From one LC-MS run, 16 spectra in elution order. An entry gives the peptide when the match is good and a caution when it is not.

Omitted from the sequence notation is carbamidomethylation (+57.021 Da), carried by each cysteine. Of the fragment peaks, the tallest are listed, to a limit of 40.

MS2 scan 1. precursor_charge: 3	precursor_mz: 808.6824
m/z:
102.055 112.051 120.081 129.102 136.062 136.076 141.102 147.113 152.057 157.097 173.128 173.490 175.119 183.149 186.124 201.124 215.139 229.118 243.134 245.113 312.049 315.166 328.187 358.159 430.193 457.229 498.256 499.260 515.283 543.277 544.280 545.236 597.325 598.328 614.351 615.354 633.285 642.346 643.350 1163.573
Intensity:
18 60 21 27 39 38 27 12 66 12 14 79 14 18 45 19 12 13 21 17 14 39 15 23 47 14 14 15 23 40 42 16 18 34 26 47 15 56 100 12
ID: ESLGSEEESGKDWDELEEEAR
How sure: 60%
Alternatives: none of these (confidence 40%)
Peaks accounted for: 102.06 a1+, 175.12 y1+, 633.29 y5+

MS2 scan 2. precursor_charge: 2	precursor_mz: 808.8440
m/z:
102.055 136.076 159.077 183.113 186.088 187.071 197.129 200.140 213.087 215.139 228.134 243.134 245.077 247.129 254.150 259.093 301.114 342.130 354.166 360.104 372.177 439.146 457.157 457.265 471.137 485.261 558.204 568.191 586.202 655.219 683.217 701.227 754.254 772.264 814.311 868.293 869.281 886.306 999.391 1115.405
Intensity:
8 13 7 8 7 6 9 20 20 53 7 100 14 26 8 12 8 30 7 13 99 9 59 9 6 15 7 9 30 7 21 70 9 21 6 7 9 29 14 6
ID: LEELPDEDEDANLD
How sure: 90%
Peaks accounted for: 102.06 immonium E, 215.14 a2+, 243.13 b2+, 247.13 y2+, 301.11 internal-DAN, 342.13 internal-PDE, 354.17 b3-H2O+, 360.10 internal-DED, 372.18 b3+, 457.16 internal-PDED, 457.27 a4+, 485.26 b4+, 586.20 internal-PDEDE, 701.23 internal-PDEDED, 1115.41 y10-NH3+

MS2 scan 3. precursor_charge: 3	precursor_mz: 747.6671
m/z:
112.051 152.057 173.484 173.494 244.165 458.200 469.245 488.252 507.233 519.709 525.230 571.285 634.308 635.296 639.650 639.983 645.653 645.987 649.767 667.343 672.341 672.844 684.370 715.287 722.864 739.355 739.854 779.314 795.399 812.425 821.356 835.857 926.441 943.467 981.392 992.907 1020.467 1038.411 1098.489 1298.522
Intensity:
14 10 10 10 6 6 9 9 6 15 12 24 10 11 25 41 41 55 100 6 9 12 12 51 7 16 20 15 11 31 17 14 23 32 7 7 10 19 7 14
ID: NTQNLLQMPYGCGEQNM[Oxidation]AR
How sure: 99%
Peaks accounted for: 458.20 b4+, 507.23 y4+, 519.71 y9++, 571.29 b5+, 635.30 y5+, 649.77 y11++, 667.34 b6-NH3+, 684.37 b6+, 715.29 y12++, 779.31 y13++, 795.40 b7-NH3+, 812.43 b7+, 821.36 y7+, 835.86 y14++, 926.44 b8-NH3+, 943.47 b8+, 981.39 y8+, 1038.41 y9+, 1298.52 y11+

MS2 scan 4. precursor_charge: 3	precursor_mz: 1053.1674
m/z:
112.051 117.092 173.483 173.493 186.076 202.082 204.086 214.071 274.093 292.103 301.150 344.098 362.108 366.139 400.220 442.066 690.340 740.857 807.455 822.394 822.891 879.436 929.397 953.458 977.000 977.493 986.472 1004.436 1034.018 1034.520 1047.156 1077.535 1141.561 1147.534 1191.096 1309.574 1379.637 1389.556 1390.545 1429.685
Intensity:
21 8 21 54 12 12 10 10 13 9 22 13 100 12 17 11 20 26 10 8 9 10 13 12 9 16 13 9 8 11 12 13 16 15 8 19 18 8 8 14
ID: SNVVDDM[Oxidation]VQSNPVLYTPGEEPDHCVVIK
How sure: 90%
Peaks accounted for: 202.08 b2+, 301.15 b3+, 400.22 b4+, 690.34 y12++, 740.86 y13++, 822.39 y14++, 822.89 y14++ M+1, 977.00 y17++, 977.49 y17++ M+1, 1004.44 b9+, 1034.02 y18++, 1034.52 y18++ M+1, 1047.16 precursor-H2O+++, 1077.54 y19++, 1141.56 y20++, 1191.10 y21++

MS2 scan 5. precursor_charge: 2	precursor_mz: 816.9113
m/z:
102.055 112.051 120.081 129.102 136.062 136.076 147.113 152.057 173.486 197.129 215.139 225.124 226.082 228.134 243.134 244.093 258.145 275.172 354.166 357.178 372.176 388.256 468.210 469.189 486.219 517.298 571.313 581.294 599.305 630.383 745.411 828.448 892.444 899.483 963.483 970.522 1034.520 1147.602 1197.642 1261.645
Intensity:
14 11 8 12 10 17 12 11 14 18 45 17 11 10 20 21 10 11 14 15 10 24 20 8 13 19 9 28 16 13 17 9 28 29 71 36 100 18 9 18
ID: ELENLAAM[Oxidation]DLELQK
How sure: 99%
Peaks accounted for: 102.06 a1+, 129.10 y1-H2O+, 147.11 y1+, 215.14 a2+, 225.12 b2-H2O+, 226.08 internal-EN-H2O, 228.13 internal-NL, 243.13 b2+, 244.09 internal-EN, 258.15 y2-NH3+, 275.17 y2+, 354.17 b3-H2O+, 357.18 internal-LEN, 372.18 b3+, 388.26 y3+, 468.21 b4-H2O+, 469.19 b4-NH3+, 486.22 b4+, 517.30 y4+, 571.31 a5+, 581.29 b5-H2O+, 599.31 b5+, 630.38 y5+, 745.41 y6+, 828.45 y7-CH4SO+, 892.44 y7+, 899.48 y8-CH4SO+, 963.48 y8+, 970.52 y9-CH4SO+, 1034.52 y9+, 1147.60 y10+, 1197.64 y11-CH4SO+, 1261.65 y11+

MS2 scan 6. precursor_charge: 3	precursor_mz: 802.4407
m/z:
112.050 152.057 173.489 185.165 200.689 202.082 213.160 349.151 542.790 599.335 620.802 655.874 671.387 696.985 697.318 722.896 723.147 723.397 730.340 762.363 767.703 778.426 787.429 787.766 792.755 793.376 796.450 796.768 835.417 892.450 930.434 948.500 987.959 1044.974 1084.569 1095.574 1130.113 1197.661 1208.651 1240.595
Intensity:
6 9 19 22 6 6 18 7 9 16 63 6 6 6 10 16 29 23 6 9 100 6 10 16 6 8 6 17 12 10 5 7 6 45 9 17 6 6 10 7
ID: RQATTIIADNIIFLSDQTKEK
How sure: 90%
Peaks accounted for: 542.79 b10++, 599.34 b11++, 655.87 b12++, 671.39 b6+, 796.45 precursor-H2O+++, 796.77 precursor-NH3+++, 835.42 y7+, 948.50 y8+, 1084.57 b10+, 1095.57 y9+, 1130.11 b20++, 1197.66 b11+, 1208.65 y10+

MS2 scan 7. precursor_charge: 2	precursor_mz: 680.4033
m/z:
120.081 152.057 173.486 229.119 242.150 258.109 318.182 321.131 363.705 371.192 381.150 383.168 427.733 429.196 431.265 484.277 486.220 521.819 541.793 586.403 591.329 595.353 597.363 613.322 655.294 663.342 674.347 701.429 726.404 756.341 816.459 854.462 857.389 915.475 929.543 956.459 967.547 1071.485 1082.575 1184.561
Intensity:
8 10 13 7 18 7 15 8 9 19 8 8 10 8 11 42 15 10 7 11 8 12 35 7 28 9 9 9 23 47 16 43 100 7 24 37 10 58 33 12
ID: GLFIIDDKGILR
How sure: 90%
Peaks accounted for: 120.08 immonium F, 318.18 b3+, 431.27 b4+, 521.82 y9++, 586.40 y5+, 595.35 y10++, 701.43 y6+, 816.46 y7+, 929.54 y8+

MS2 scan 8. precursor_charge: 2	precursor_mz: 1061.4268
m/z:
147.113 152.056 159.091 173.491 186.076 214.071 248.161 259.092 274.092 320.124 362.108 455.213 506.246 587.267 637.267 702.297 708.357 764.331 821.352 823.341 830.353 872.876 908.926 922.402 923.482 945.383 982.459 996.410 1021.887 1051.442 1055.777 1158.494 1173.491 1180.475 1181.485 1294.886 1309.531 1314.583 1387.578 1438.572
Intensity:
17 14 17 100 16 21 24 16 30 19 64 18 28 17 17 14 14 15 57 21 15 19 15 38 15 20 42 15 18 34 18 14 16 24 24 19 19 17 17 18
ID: EDPLPQDSFEGVDEDEWD
How sure: 60%
Alternatives: none of these (confidence 40%)
Peaks accounted for: 159.09 immonium W, 320.12 y2+, 455.21 b4+, 1158.49 b10+, 1314.58 b12+

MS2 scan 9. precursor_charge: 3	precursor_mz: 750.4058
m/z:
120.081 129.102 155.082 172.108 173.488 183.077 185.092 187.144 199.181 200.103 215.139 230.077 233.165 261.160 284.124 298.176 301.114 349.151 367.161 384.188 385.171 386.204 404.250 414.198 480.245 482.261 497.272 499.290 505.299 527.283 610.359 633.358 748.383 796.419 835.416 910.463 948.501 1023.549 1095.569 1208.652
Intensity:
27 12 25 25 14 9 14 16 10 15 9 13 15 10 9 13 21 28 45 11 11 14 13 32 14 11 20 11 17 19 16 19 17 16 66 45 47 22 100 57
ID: QATTIIADNIIFLSDQTKEK
How sure: 90%
Peaks accounted for: 120.08 immonium F, 129.10 y1-H2O+, 172.11 a2+, 183.08 b2-NH3+, 187.14 internal-TI-CO, 200.10 b2+, 215.14 internal-TI, 230.08 internal-DN, 233.17 internal-IF-CO, 261.16 internal-IF, 284.12 b3-NH3+, 301.11 internal-ADN, 384.19 b4-H2O+, 385.17 b4-NH3+, 404.25 y3+, 414.20 internal-IADN, 497.27 b5-H2O+, 505.30 y4+, 610.36 b6-H2O+, 633.36 y5+, 748.38 y6+, 796.42 b8-H2O+, 835.42 y7+, 910.46 b9-H2O+, 948.50 y8+, 1023.55 b10-H2O+, 1095.57 y9+, 1208.65 y10+

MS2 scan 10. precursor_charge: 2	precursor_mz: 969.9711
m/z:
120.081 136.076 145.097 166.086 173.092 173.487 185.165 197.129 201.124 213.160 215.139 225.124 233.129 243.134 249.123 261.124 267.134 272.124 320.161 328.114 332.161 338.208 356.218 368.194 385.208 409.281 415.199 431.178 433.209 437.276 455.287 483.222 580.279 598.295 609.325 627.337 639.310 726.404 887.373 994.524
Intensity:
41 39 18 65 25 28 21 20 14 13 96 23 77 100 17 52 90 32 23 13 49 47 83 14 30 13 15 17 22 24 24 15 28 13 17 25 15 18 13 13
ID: TAEEQRLFLM[Oxidation]DREER
How sure: 30%
Alternatives: none of these (confidence 70%)
Peaks accounted for: 120.08 immonium F, 145.10 a2+, 173.09 b2+, 415.20 y3-H2O+, 431.18 b4+, 433.21 y3+

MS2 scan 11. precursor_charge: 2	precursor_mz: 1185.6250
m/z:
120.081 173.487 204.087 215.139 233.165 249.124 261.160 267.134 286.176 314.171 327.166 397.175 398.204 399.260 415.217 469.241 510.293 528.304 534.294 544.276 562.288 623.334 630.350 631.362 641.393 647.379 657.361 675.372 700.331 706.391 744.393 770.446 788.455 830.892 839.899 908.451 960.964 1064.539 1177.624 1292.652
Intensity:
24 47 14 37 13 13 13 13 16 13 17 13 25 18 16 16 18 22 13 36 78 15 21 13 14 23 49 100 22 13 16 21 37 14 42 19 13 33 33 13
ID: AELHRPQALVFSASGMIATNTR
How sure: 35%
Alternatives: none of these (confidence 65%)
Peaks accounted for: 120.08 immonium F, 286.18 a3+, 314.17 b3+, 544.28 y5-H2O+, 562.29 y5+, 623.33 b11-NH3++, 657.36 y6-H2O+, 675.37 y6+

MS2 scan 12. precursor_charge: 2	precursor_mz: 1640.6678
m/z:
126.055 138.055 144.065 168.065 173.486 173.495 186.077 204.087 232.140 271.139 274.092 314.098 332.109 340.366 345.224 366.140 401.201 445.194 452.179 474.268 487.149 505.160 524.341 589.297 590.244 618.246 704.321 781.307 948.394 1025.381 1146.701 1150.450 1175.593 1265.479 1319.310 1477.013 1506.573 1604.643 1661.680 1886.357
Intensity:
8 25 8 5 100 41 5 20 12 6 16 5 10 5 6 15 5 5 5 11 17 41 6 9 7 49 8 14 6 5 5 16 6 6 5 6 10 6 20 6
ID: [Acetyl]-MDTDLYDEFGNYIGPELDSDEDDDELGR
How sure: 99%
Peaks accounted for: 232.14 y2+, 314.10 internal-DTD-H2O, 332.11 internal-DTD, 345.22 y3+, 445.19 internal-DTDL, 474.27 y4+, 487.15 b4-H2O+, 505.16 b4+, 589.30 y5+, 618.25 b5+, 704.32 y6+, 781.31 b6+, 948.39 y8+, 1025.38 b8+, 1150.45 y10+, 1265.48 y11+, 1506.57 b12+, 1604.64 y14+, 1661.68 y15+

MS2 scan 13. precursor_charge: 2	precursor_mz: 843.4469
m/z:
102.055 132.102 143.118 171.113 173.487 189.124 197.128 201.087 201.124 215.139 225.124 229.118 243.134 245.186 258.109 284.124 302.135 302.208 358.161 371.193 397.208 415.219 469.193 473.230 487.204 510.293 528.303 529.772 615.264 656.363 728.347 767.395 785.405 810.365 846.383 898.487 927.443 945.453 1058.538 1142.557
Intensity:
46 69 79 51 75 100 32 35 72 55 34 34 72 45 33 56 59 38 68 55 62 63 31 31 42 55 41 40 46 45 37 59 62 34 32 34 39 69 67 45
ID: ETALLQELEDLELGI
How sure: 99%
Peaks accounted for: 102.06 a1+, 132.10 y1+, 171.11 y2-H2O+, 189.12 y2+, 201.12 internal-DL-CO, 215.14 internal-EL-CO, 225.12 internal-EL-H2O, 229.12 internal-DL, 243.13 internal-EL, 258.11 internal-QE, 284.12 b3-H2O+, 302.14 b3+, 302.21 y3+, 358.16 internal-LED, 371.19 internal-LQE, 397.21 b4-H2O+, 415.22 b4+, 487.20 internal-ELED, 510.29 b5-H2O+, 528.30 b5+, 656.36 b6+, 767.40 b7-H2O+, 785.41 b7+, 898.49 b8+, 1142.56 b10+

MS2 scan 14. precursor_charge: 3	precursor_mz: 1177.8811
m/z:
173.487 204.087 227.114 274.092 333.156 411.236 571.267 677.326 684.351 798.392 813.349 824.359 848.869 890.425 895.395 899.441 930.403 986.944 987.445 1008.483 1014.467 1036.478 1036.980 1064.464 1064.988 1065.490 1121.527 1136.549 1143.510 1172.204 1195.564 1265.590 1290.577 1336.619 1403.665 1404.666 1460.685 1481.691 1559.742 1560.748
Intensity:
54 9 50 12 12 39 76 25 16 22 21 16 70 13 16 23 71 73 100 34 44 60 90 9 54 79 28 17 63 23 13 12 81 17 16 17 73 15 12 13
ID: unassigned

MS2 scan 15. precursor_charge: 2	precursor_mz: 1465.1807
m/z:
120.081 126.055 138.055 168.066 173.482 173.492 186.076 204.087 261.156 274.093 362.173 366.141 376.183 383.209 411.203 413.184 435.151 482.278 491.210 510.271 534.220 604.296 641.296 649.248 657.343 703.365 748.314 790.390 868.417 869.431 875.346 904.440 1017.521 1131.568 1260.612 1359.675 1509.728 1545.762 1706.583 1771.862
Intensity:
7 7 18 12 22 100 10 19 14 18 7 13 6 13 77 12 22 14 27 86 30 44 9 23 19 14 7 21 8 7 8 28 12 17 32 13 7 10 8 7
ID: [Gln->pyro-Glu]-QWIVFDGDVDPEWVENLNSVLDDNK
How sure: 99%
Peaks accounted for: 120.08 immonium F, 261.16 y2+, 362.17 internal-VFD, 376.18 y3+, 383.21 a3+, 411.20 b3+, 413.18 internal-PEW, 435.15 internal-FDGD, 482.28 a4+, 491.21 y4+, 510.27 b4+, 604.30 y5+, 641.30 internal-PEWVE, 657.34 b5+, 703.37 y6+, 790.39 y7+, 904.44 y8+, 1017.52 y9+, 1131.57 y10+, 1260.61 y11+, 1359.68 y12+, 1545.76 y13+, 1771.86 y15+

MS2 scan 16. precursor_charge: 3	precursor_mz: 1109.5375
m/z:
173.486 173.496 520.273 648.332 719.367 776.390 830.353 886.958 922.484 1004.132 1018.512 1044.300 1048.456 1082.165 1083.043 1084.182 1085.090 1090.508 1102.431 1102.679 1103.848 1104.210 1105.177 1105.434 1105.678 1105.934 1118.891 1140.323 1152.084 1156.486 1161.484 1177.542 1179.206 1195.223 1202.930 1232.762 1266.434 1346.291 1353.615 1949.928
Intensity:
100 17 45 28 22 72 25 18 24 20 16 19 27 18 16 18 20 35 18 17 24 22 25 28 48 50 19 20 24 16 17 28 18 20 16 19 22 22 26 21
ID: ATGEDENILFSPLSIALAMGMM[Oxidation]ELGAQGSTQK
How sure: 50%
Alternatives: ATGEDENILFSPLSIALAMGM[Oxidation]MELGAQGSTQK (confidence 40%)
Peaks accounted for for the first candidate: 520.27 y5+, 648.33 y6+, 719.37 y7+, 776.39 y8+, 830.35 b8+, 1018.51 y10+, 1090.51 b10+, 1177.54 b11+, 1353.62 y13+

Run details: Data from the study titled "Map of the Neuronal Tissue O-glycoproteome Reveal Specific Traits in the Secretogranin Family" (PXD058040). Material from Homo sapiens was analysed. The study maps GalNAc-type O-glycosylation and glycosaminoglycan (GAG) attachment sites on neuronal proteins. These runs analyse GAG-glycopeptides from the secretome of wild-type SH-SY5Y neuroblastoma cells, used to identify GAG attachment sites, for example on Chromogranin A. Conditions of this sample: strain: SH-SY5Y; material: conditioned culture medium (secretome); genotype: wild type; medium: serum-free RPMI. Protein cleavage by trypsin. Fragmentation by HCD; spectra measured on Orbitrap Fusion.